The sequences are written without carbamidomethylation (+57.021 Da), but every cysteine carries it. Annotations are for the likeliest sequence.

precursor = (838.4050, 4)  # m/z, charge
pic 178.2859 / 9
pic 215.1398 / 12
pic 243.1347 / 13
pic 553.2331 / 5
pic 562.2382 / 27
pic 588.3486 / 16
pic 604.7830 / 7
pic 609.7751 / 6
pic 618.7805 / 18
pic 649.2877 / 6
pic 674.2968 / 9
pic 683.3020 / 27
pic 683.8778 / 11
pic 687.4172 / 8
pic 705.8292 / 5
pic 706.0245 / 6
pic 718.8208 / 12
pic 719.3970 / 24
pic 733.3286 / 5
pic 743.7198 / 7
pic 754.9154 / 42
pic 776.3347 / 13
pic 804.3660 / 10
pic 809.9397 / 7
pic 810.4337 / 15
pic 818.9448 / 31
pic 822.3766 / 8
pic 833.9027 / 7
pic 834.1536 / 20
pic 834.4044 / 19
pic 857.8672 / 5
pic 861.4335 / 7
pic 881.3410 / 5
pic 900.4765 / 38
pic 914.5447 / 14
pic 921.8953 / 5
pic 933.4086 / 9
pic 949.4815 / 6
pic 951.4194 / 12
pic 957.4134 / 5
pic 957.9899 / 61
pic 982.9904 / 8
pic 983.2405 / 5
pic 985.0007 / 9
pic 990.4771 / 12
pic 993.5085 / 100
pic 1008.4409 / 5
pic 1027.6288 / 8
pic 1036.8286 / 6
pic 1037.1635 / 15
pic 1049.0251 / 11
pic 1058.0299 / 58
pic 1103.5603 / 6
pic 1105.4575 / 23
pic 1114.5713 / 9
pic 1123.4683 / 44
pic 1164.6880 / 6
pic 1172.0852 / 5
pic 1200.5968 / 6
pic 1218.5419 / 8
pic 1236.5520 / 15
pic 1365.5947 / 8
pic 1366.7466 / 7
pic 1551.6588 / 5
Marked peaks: {"588.3486": "y5", "687.4172": "y6", "914.5447": "y8", "1027.6288": "y9", "1164.6880": "y10", "1366.7466": "y12", "683.8778": "y12^2", "719.3970": "y13^2", "754.9154": "y14^2", "818.9448": "y15^2", "900.4765": "y16^2", "957.9899": "y17^2", "993.5085": "y18^2", "1058.0299": "y19^2", "1114.5713": "y20^2", "1172.0852": "y21^2", "1200.5968": "y22^2", "1036.8286": "y29^3", "243.1347": "b2", "822.3766": "b8", "951.4194": "b9", "1008.4409": "b10", "1123.4683": "b11", "562.2382": "b11^2", "1236.5520": "b12", "618.7805": "b12^2", "1365.5947": "b13", "683.3020": "b13^2", "718.8208": "b14^2", "1551.6588": "b15", "776.3347": "b15^2", "857.8672": "b16^2", "921.8953": "b17^2", "957.4134": "b18^2", "809.9397": "y15-18^2", "810.4337": "y15-17^2", "949.4815": "y17-17^2", "985.0007": "y18-17^2", "1049.0251": "y19-18^2", "733.3286": "b7-18", "804.3660": "b8-18", "933.4086": "b9-18", "1105.4575": "b11-18", "553.2331": "b11-18^2", "1218.5419": "b12-18", "609.7751": "b12-18^2", "674.2968": "b13-18^2", "215.1398": "a2", "833.9027": "precursor-18^4", "834.1536": "precursor-17^4", "834.4044": "precursor-17^4+i", "1037.1635": "y29^3+i"}
Top hit: ELAEHNGAEGDLEADYQAASDHLNLVQTALR [secure, 99%]
Theoretical neutral mass: 3349.5811 Da
Share of listed intensity explained: 91%
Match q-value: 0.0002
Organism: Escherichia coli
Precursor neutral mass: 3349.591 Da
Stretches of unproven order: E1-L2, A3-A8, S20-D21, N24-L25, Q27-R31

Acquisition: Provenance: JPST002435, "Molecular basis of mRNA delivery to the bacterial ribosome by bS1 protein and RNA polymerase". The origin of the sample is Escherichia coli. Recorded for this sample: fraction: peptide SEC fraction 6. Protein digestion was performed with trypsin. Run on Orbitrap Fusion Lumos, fragmented with HCD.